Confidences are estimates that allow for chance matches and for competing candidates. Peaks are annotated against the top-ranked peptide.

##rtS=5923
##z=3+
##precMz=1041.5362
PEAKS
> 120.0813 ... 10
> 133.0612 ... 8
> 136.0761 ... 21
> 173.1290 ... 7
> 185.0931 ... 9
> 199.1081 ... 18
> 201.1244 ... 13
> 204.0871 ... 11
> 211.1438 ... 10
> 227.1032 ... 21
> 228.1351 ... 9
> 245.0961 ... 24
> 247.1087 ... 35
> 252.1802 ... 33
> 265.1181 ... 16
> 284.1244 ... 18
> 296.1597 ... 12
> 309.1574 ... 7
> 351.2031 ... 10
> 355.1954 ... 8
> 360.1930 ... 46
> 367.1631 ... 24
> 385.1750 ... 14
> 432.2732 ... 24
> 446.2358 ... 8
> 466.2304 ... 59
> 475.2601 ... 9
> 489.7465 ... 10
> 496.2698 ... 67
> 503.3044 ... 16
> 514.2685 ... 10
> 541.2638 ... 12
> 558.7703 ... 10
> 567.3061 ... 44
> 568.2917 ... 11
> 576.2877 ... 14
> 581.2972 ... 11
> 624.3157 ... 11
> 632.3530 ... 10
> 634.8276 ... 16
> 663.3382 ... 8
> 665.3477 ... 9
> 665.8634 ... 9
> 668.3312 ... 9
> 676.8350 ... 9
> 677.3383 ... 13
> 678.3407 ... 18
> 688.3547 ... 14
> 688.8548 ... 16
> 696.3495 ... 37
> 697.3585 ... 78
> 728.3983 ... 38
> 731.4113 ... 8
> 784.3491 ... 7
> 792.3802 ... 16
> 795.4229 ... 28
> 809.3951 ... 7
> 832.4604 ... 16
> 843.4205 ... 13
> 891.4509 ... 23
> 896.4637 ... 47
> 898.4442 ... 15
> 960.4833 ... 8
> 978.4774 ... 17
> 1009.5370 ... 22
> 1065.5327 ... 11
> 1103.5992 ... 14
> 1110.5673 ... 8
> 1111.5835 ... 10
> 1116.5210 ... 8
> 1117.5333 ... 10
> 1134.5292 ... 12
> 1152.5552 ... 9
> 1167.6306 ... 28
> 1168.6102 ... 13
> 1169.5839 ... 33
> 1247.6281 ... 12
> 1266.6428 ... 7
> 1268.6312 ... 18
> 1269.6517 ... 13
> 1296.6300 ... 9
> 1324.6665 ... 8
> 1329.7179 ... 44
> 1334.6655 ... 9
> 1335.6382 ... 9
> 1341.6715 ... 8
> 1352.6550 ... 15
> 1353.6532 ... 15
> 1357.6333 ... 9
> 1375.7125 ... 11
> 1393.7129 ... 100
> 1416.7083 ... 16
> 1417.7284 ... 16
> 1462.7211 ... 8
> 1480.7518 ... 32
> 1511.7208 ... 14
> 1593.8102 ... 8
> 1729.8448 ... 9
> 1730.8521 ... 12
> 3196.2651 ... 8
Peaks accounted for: 252.1802 is y(2) +PK[+8.0142]; 496.2698 is y(4) +PM[+15.9949]; 567.3061 is y(5) +A; 696.3495 is y(6) +E; 795.4229 is y(7) +V; 896.4637 is y(8) +T; 1009.5370 is y(9) +L; 1167.6306 is y(11) +GT; 1393.7129 is y(13) +PE; 697.3585 is y(13)++; 1480.7518 is y(14) +S; 1593.8102 is y(15) +L; 1247.6281 is y(24)++; 1324.6665 is y(26)++ +PG; 265.1181 is b(2) +YT; 475.2601 is b(4) +LP; 728.3983 is b(7) +PGV; 843.4205 is b(8) +D; 1169.5839 is b(11) +PTQ; 1729.8448 is b(17); 432.2732 is y(4)-CH4SO; 503.3044 is y(5)-CH4SO; 632.3530 is y(6)-CH4SO; 678.3407 is y(6)-H2O; 832.4604 is y(8)-CH4SO; 1329.7179 is y(13)-CH4SO; 1375.7125 is y(13)-H2O; 688.3547 is y(13)-H2O++; 688.8548 is y(13)-NH3++; 1462.7211 is y(14)-H2O; 247.1087 is b(2)-H2O; 360.1930 is b(3)-H2O; 1152.5552 is b(11)-NH3; 1511.7208 is b(15)-H2O; 173.1290 is SL-CO internal; 185.0931 is SP internal; 199.1081 is PT internal; 201.1244 is SL internal; 211.1438 is LP internal; 227.1032 is PE internal; 228.1351 is QV internal; 245.0961 is PM[+15.9949] internal; 284.1244 is PEG internal; 351.2031 is PPGV internal; 385.1750 is PEGT internal; 466.2304 is PPGVD internal; 136.0761 is Y immonium; 1730.8521 is b(17) iso1
Suggested sequence: YTLPPGVDPTQVSSSLSPEGTLTVEAPM[+15.9949]PK[+8.0142] (0.90)
PTMs: oxidation on M28 and a heavy SILAC label on K30
Explained intensity: 67%
Source protein: Heat shock protein beta-1 (HSPB1, P04792)
Taxon: Homo sapiens
Residues whose order the peaks leave open: Y1-T2, L3-P4, P5-G6, P9-Q11, V12-S15, P18-E19, G20-T21, P27-M28, P29-K30

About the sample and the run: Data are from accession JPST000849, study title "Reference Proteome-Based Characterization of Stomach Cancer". The sample was prepared from Homo sapiens. Sample conditions: strain: MKN-74; material: cells; health: stomach cancer; fraction: fraction 7. Protein digestion was performed with trypsin. Instrument and fragmentation method: Q Exactive, HCD.